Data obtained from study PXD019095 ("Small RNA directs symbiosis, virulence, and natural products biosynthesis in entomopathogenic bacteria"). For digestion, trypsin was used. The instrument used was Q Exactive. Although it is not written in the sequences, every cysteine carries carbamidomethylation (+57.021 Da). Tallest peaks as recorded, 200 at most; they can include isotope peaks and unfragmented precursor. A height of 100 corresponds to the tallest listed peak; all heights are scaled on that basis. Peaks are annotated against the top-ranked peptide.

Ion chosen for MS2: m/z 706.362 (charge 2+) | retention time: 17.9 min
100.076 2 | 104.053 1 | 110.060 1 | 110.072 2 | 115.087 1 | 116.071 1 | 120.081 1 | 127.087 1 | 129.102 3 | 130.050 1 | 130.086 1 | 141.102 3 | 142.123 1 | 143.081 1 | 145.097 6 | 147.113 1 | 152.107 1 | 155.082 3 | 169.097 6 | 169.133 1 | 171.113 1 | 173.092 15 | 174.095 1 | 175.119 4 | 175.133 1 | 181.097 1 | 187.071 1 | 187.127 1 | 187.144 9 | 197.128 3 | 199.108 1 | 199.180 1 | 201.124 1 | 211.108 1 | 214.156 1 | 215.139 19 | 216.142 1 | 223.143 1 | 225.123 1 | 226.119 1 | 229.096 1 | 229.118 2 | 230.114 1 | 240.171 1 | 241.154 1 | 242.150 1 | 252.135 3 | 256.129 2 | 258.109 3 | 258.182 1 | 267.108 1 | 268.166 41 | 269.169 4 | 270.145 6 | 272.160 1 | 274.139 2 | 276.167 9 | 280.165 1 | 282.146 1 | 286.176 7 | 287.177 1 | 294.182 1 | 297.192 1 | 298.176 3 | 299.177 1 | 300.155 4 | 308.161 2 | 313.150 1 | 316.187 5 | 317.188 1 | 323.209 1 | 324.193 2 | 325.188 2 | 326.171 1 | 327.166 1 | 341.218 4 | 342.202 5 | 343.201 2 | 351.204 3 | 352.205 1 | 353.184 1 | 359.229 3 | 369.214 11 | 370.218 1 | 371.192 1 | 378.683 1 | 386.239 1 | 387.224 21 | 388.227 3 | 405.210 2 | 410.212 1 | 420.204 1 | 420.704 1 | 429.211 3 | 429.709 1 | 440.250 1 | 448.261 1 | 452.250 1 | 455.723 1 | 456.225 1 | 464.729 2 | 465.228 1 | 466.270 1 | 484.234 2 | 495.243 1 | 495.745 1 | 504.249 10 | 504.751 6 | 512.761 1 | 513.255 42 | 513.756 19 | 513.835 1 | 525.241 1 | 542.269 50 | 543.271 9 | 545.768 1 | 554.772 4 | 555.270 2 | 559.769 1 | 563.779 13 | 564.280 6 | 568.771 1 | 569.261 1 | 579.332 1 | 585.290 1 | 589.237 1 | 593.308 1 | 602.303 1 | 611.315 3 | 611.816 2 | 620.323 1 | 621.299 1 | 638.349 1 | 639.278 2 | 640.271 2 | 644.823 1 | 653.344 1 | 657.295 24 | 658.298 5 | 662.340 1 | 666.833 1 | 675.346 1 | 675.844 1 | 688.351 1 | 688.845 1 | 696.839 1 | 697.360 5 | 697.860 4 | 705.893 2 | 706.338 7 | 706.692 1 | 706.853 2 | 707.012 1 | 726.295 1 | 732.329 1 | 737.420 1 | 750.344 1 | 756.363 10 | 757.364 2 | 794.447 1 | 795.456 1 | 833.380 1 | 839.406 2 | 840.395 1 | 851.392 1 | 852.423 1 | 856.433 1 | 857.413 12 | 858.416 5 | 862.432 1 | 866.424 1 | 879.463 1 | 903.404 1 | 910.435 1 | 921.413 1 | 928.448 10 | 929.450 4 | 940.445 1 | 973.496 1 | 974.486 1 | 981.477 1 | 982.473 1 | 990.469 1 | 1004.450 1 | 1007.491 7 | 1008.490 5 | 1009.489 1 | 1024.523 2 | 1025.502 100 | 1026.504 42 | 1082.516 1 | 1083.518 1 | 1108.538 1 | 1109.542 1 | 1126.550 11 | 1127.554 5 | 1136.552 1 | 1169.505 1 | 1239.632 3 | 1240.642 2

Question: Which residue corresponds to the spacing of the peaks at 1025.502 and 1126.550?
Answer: Gap of 101.048 observed, consistent with residue mass 101.048 for threonine (T).

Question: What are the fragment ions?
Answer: y1 at 175.119, y2 at 276.167, y3 at 405.210, y4 at 542.269, y5 at 657.295, y6 at 756.363, y6++ at 378.683, y7 at 857.413, y7++ at 429.211, y8 at 928.448, y8++ at 464.729, y9 at 1025.502, y9++ at 513.255, y10 at 1126.550, y10++ at 563.779, y11 at 1239.632, y11++ at 620.323, b2 at 173.092, b3 at 286.176, b4 at 387.224, b11 at 1136.552, y4-NH3 at 525.241, y5-NH3 at 640.271, y7-H2O at 839.406, y7-H2O++ at 420.204, y8-H2O at 910.435, y8-H2O++ at 455.723, y10-H2O at 1108.538, y10-H2O++ at 554.772, y11-H2O++ at 611.315, b2-H2O at 155.082, b3-H2O at 268.166, b4-H2O at 369.214, b5-H2O at 466.270, b7-H2O at 638.349, b8-H2O at 737.420, a2 at 145.097, a3 at 258.182, a4 at 359.229, precursor-H2O++ at 697.360, internal PA-CO at 141.102, internal PA at 169.097, internal TP-CO at 171.113, internal TP-H2O at 181.097, internal TL-CO at 187.144, internal TL-H2O at 197.128, internal TP at 199.108, internal TV at 201.124, internal TL at 215.139, internal TPA-H2O at 252.135, internal HE at 267.108, internal TPA at 270.145, internal ATV at 272.160, internal TLT-H2O at 298.176, internal TLT at 316.187, internal TPAT at 371.192, internal PATVN(+0.98) at 484.234, internal PATVN(+0.98)H at 621.299, immonium H at 110.072, b2 13C at 174.095, internal TL 13C at 216.142, b3-H2O 13C at 269.169, b3 13C at 287.177, internal TLT-H2O 13C at 299.177, internal TLT 13C at 317.188, b4-H2O 13C at 370.218, b4 13C at 388.227, y7-H2O++ 13C at 420.704, y7++ 13C at 429.709, y8-H2O++ 13C at 456.225, y8++ 13C at 465.228, y9++ 13C at 513.756, y4 13C at 543.271, y10-H2O++ 13C at 555.270, y10++ 13C at 564.280, y11-H2O++ 13C at 611.816, y5 13C at 658.298, precursor-H2O++ 13C at 697.860, y6 13C at 757.364, y7-H2O 13C at 840.395, y7 13C at 858.416, y8 13C at 929.450, y9 13C at 1026.504, y10-H2O 13C at 1109.542, y10 13C at 1127.554, y11 13C at 1240.642

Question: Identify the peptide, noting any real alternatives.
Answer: ATLTPATVN(+0.98)HETR, probability 99%

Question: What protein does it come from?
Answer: 2,3,4,5-tetrahydropyridine-2,6-dicarboxylate N-succinyltransferase (dapD, Q7N8Q0), residues 16 to 28.

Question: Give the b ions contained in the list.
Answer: b2, b3, b4 and b11.

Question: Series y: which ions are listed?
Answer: y1, y2, y3, y4, y5, y6, y7, y8, y9, y10 and y11.

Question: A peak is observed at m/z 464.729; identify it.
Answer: m/z 464.729 corresponds to y8++, i.e. the last 8 residues (ATVNHETR), charge 2+.